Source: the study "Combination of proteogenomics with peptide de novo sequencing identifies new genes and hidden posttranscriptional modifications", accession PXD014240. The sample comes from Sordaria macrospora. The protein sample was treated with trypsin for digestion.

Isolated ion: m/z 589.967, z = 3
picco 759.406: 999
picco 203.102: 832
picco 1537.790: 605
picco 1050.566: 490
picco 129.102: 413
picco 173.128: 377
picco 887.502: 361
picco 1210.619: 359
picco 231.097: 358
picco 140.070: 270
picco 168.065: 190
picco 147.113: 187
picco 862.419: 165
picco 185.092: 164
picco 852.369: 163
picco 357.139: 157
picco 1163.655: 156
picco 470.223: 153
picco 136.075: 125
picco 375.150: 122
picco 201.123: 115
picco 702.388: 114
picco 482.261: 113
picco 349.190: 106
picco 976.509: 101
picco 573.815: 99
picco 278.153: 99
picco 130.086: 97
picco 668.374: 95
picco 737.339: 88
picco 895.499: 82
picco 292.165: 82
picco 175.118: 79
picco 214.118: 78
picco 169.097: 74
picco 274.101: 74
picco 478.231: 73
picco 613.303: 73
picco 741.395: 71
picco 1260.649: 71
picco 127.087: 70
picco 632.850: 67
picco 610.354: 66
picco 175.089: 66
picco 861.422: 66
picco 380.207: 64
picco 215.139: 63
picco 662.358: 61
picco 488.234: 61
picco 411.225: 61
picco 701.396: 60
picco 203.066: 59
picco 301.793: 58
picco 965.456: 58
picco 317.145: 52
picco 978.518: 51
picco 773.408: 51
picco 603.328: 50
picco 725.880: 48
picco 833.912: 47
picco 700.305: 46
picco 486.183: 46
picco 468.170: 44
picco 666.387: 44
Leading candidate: SIELDPAM(ox)TQSYIKR - 90%
Formula: C76H126N20O26S; Calculated mass: 1766.8873 Da; Share of listed intensity explained: 12%; Backbone bonds with an ion: 5 of 14; Protein's organism: Sordaria macrospora; Neutral mass: 1766.879 Da
Fragment matches: 136.075 Y immonium | 173.128 a2 | 175.118 y1 | 201.123 b2 | 666.387 y5 | 895.499 y7 | 1210.619 y10